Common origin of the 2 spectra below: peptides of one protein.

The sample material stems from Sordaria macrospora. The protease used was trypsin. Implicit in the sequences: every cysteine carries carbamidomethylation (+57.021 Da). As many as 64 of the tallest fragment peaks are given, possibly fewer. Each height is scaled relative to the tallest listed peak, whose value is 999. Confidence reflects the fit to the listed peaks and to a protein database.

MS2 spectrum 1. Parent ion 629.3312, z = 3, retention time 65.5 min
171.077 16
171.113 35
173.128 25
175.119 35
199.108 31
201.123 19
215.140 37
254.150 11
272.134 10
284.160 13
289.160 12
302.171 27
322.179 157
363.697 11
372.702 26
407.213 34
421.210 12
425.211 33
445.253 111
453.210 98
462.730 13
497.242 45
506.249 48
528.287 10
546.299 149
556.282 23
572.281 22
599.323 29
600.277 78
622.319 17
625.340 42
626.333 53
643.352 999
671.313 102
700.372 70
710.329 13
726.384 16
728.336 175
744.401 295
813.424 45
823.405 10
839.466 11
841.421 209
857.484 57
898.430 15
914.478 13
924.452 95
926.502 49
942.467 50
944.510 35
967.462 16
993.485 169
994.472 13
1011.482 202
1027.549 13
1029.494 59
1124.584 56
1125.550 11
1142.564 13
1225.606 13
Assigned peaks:
175.119 → y1
289.160 → y2
445.253 → y4
546.299 → y5
643.352 → y6
322.179 → y6(2+)
744.401 → y7
372.702 → y7(2+)
857.484 → y8
944.510 → y9
453.210 → b4
600.277 → b5
671.313 → b6
728.336 → b7
841.421 → b8
421.210 → b8(2+)
942.467 → b9
1029.494 → b10
622.319 → b12(2+)
272.134 → y2-NH3
528.287 → y5-H2O
625.340 → y6-H2O
726.384 → y7-H2O
363.697 → y7-H2O(2+)
839.466 → y8-H2O
926.502 → y9-H2O
1027.549 → y10-H2O
710.329 → b7-H2O
823.405 → b8-H2O
924.452 → b9-H2O
462.730 → b9-H2O(2+)
1011.482 → b10-H2O
506.249 → b10-H2O(2+)
1124.584 → b11-H2O
1225.606 → b12-H2O
425.211 → a4
572.281 → a5
813.424 → a8
914.478 → a9
171.113 → internal GL
173.128 → internal SL-CO
199.108 → internal TP
201.123 → internal SL
215.140 → internal LT
284.160 → internal LTS-H2O
302.171 → internal LTS
Top candidate: DSLHFAGLTSLTPTGVNR
How sure: 0.99

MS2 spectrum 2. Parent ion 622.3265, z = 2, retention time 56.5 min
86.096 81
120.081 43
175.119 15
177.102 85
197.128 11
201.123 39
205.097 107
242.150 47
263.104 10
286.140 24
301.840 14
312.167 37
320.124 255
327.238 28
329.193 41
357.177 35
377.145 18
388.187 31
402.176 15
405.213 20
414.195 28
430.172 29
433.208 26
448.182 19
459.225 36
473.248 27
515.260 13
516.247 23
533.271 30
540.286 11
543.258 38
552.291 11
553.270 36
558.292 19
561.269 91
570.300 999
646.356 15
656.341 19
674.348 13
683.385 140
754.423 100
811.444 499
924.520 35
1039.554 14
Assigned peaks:
175.119 → y1
329.193 → y3
473.248 → y5
570.300 → y6
683.385 → y7
754.423 → y8
811.444 → y9
924.520 → y10
1039.554 → y11
205.097 → b2
320.124 → b3
433.208 → b4
561.269 → b6
674.348 → b7
312.167 → y3-NH3
552.291 → y6-H2O
553.270 → y6-NH3
543.258 → b6-H2O
656.341 → b7-H2O
177.102 → a2
405.213 → a4
533.271 → a6
646.356 → a7
242.150 → internal IGA
263.104 → internal FD
286.140 → internal DIG
357.177 → internal DIGA
86.096 → L/I immonium
120.081 → F immonium
Top candidate: GFDIGAIPGSPGR
How sure: 0.99

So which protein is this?
Uncharacterized protein (SMACR_04373, A0A8S8ZHL8).

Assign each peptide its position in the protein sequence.
DSLHFAGLTSLTPTGVNR (257-274), GFDIGAIPGSPGR (303-315).

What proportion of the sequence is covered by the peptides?
They account for 31 of the protein's 364 residues (9%).